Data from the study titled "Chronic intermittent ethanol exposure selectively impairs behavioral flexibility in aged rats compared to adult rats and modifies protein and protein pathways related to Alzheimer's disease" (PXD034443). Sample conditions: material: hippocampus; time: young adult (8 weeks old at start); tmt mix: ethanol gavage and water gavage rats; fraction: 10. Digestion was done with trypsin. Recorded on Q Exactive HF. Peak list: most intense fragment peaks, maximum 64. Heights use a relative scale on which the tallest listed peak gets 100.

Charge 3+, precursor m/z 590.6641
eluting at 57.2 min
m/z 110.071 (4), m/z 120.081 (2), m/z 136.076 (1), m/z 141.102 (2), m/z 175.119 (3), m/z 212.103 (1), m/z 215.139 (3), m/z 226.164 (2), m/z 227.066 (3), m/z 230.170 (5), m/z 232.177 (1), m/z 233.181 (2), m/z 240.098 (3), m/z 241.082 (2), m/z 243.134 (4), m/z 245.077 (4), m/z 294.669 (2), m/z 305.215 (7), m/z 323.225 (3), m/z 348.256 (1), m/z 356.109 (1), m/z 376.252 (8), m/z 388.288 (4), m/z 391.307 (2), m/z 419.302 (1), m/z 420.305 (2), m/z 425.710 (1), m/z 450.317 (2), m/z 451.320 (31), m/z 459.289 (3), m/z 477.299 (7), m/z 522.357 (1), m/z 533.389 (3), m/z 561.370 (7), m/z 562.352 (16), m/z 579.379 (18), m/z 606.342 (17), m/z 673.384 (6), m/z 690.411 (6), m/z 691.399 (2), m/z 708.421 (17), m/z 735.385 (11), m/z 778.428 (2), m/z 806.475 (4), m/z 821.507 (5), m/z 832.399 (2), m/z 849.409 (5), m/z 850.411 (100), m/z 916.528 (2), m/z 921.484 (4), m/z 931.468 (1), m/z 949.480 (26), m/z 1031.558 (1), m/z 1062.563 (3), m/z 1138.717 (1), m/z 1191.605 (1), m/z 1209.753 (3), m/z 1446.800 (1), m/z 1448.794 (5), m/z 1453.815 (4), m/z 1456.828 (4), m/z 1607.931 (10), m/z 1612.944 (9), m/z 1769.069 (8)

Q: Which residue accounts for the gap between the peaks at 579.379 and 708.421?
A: gap=129.042; residue=glutamate (E); residue mass=129.043

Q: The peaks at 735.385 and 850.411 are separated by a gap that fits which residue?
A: That is a gap of 115.026, so it matches aspartate (D) (residue mass 115.027).

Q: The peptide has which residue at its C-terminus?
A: K (lysine).

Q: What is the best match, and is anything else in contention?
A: (+304.21)-ATEEDVLEQK(+304.21) (near certain, 99%)

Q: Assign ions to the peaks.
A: 215.14 (int LE-CO) | 226.16 (y1++) | 227.07 (int ED-H2O) | 243.13 (int LE) | 245.08 (int ED) | 305.22 (cleaved tag) | 348.26 (a1) | 376.25 (b1) | 451.32 (y1) | 459.29 (b2-H2O) | 477.30 (b2) | 561.37 (y2-H2O) | 562.35 (y2-NH3) | 579.38 (y2) | 606.34 (b3) | 690.41 (y3-H2O) | 691.40 (y3-NH3) | 708.42 (y3) | 735.39 (b4) | 821.51 (y4) | 832.40 (b5-H2O) | 850.41 (b5) | 921.48 (a6) | 931.47 (b6-H2O) | 949.48 (b6) | 1062.56 (b7) | 1191.61 (b8)

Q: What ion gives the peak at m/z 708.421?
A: At m/z 708.421 the ion is y3, which denotes the last 3 residues (EQK), charge 1+.

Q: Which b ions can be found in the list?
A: b1, b2, b3, b4, b5, b6, b7 and b8.

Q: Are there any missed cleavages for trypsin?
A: Zero missed sites.

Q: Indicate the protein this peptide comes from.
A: Antithrombin-III (rCG_45963, A6ID68), residues 31 to 40; the same sequence is also encoded elsewhere (other genes: 1).